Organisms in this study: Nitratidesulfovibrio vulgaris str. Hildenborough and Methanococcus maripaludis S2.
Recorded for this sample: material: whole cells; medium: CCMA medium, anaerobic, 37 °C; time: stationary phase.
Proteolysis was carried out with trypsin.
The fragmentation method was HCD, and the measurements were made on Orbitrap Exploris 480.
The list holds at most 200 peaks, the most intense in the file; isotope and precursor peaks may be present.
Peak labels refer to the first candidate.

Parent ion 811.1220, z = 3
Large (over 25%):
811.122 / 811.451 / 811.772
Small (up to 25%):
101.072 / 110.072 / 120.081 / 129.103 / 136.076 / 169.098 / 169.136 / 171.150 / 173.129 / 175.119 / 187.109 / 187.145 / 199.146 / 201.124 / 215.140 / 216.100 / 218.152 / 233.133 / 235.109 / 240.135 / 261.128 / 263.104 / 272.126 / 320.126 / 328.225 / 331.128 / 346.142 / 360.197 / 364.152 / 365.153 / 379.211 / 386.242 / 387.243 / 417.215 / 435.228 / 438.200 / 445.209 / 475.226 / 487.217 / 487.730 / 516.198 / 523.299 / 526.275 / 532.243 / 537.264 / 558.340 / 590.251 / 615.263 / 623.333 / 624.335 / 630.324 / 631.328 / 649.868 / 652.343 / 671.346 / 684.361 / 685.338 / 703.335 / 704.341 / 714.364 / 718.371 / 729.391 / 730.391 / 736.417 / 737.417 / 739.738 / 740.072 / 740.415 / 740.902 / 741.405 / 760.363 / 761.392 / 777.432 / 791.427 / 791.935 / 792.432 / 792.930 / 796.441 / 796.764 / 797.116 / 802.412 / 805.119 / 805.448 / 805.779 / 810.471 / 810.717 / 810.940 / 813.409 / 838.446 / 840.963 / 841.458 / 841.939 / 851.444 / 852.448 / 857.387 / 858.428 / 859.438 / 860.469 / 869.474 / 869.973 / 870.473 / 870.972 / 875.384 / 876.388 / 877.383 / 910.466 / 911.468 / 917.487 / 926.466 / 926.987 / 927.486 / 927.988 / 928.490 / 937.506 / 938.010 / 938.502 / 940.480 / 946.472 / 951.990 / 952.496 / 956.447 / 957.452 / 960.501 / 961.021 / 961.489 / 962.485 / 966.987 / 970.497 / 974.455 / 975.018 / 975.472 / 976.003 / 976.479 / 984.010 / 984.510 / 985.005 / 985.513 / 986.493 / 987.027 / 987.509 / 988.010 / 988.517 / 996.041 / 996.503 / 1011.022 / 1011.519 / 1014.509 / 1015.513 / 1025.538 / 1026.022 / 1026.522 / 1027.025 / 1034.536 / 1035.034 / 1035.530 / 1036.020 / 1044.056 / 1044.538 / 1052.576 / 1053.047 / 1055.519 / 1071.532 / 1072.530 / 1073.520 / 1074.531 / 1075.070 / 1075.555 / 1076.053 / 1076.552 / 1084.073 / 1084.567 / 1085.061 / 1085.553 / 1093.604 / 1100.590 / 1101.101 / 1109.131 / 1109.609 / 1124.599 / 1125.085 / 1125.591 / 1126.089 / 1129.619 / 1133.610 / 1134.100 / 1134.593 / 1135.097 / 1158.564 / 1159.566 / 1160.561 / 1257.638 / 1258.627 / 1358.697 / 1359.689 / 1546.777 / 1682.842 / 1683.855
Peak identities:
175.119  y_1+ +R
558.340  y_5+
649.868  y_11++
960.501  y_16++
1052.576  y_18++ +LA
739.738  y_19+++ +L
777.432  y_20+++ +L
215.140  b_2+ +TL
328.225  b_3+ +L
1133.610  b_10+
937.506  b_16++
1093.604  b_19++ +ALQ
951.990  y_16-NH3++
987.027  y_17-H2O++
987.509  y_17-NH3++
1044.056  y_18-NH3++
1100.590  y_19-NH3++
187.145  a_2+
805.119  precursor-H2O+++
811.122  precursor+++
101.072  Q immonium
136.076  Y immonium
740.072  y_19+++ isotope
805.448  precursor-H2O+++ isotope
805.779  precursor-H2O+++ 2nd isotope
811.451  precursor+++ isotope
938.010  b_16++ isotope
952.496  y_16-NH3++ isotope
988.010  y_17-NH3++ isotope
988.517  y_17-NH3++ 2nd isotope
First choice: TLLLASYLEERARELDALQAR, fairly confident
Mods: none | Chemical formula: C106H179N31O34 | Monoisotopic mass: 2430.3231 Da | Precursor mass error: +8.7 ppm | Cleavages seen: 8 of 20 | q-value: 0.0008 | Protein: Uncharacterized protein (DVU_1370, Q72CB3) | Order not shown by the fragments: L4-A5, S6-E10, R11-D16, A17-Q19
Likely interfering peptide: M[+15.9949]LVDDLGDVVVTNDGVTILREMSVEHPAAK, charge 4, m/z 810.67; its peaks: y_2+ 218.152, b_2+ 261.128, b_3+ 360.197, y_4+ 386.242, b_4+ 475.226, y_5+ 523.299, b_5+ 590.251, y_6+ 652.343, b_6+ 703.335, b_7+ 760.363, y_8+ 838.446, b_8+ 875.384, b_9+ 974.455, b_10+ 1073.520